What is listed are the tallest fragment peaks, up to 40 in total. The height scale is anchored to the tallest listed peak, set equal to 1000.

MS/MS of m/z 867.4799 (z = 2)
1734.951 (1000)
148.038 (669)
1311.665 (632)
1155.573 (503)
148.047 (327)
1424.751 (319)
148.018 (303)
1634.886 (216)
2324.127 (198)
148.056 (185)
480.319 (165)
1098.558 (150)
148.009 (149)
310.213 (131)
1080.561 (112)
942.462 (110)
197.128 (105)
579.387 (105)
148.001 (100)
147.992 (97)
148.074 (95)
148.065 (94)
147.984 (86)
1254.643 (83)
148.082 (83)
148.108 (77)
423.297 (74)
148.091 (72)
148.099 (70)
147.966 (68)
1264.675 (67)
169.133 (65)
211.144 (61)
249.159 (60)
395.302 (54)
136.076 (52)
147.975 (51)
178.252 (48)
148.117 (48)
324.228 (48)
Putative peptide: VPIIGVGGVSSGQDALEK[+8.0142]
ID confidence: 0.90
Elemental formula: C69[13C]6H128N18[15N]2O26; Matched intensity: 40%; Backbone bonds with an ion: 8 of 17
Peak assignments:
1734.951 (1000) unassigned
148.038 (669) unassigned
1311.665 (632) y(14)
1155.573 (503) y(12)
148.047 (327) unassigned
1424.751 (319) y(15)
148.018 (303) unassigned
1634.886 (216) y(17)
2324.127 (198) unassigned
148.056 (185) unassigned
480.319 (165) b(5)
1098.558 (150) y(11)
148.009 (149) unassigned
310.213 (131) b(3)
1080.561 (112) unassigned
942.462 (110) y(9)
197.128 (105) b(2)
579.387 (105) b(6)
148.001 (100) unassigned
147.992 (97) unassigned
148.074 (95) unassigned
148.065 (94) unassigned
147.984 (86) unassigned
1254.643 (83) y(13)
148.082 (83) unassigned
148.108 (77) unassigned
423.297 (74) b(4)
148.091 (72) unassigned
148.099 (70) unassigned
147.966 (68) unassigned
1264.675 (67) unassigned
169.133 (65) a(2)
211.144 (61) unassigned
249.159 (60) unassigned
395.302 (54) a(4)
136.076 (52) unassigned
147.975 (51) unassigned
178.252 (48) unassigned
148.117 (48) unassigned
324.228 (48) int(PII)

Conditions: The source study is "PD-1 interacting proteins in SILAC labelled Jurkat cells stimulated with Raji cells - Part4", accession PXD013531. The analysed material came from Homo sapiens. Digestion protease: trypsin. Acquired on Orbitrap Fusion Lumos. Peaks come from MaxQuant's processed lists, in which most multiply charged fragments are given as 1+.